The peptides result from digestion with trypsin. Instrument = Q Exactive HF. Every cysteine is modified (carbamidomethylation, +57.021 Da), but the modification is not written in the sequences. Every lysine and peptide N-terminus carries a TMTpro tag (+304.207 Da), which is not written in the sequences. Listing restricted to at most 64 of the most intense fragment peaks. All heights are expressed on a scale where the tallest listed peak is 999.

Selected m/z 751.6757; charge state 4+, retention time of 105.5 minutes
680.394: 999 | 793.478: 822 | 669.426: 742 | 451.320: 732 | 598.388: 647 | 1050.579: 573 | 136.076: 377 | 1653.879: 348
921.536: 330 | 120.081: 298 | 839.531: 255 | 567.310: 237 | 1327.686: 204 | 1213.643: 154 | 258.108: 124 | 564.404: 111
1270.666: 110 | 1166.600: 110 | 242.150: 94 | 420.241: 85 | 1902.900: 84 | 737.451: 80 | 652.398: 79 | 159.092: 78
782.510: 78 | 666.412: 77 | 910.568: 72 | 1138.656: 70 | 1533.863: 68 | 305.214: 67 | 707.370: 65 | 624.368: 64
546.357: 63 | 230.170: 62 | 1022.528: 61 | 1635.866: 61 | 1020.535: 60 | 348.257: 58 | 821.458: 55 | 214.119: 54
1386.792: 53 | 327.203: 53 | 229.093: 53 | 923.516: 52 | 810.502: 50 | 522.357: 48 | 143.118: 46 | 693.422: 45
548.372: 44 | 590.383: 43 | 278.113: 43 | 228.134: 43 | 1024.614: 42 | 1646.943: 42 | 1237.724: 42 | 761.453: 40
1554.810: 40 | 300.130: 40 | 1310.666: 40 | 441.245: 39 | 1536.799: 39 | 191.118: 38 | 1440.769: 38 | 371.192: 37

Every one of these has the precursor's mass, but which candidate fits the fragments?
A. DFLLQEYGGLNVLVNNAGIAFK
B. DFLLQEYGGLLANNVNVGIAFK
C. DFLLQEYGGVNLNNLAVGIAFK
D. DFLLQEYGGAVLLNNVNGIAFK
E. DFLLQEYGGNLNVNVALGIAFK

A, peptide DFLLQEYGGLNVLVNNAGIAFK. Matched b and y fragment ions: 21 for A, 15 for B, 15 for C, 14 for D and 15 for E.

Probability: 0.99
Fragment assignments: 451.32 = y1 | 598.39 = y2 | 669.43 = y3 | 782.51 = y4 | 839.53 = y5 | 910.57 = y6 | 1024.61 = y7 | 1138.66 = y8 | 1237.72 = y9 | 420.24 = b1 | 567.31 = b2 | 680.39 = b3 | 793.48 = b4 | 921.54 = b5 | 1050.58 = b6 | 1213.64 = b7 | 1270.67 = b8 | 1327.69 = b9 | 1440.77 = b10 | 1554.81 = b11 | 1653.88 = b12 | 1310.67 = b9-NH3 | 1536.80 = b11-H2O | 1635.87 = b12-H2O | 652.40 = a3 | 214.12 = int. NV | 228.13 = int. LN | 229.09 = int. NN | 242.15 = int. LQ | 258.11 = int. QE | 278.11 = int. YGG | 300.13 = int. NNA | 327.20 = int. LNV | 371.19 = int. LQE | 441.25 = int. LVNN | 120.08 = immonium F | 136.08 = immonium Y | 305.21 = cleaved tag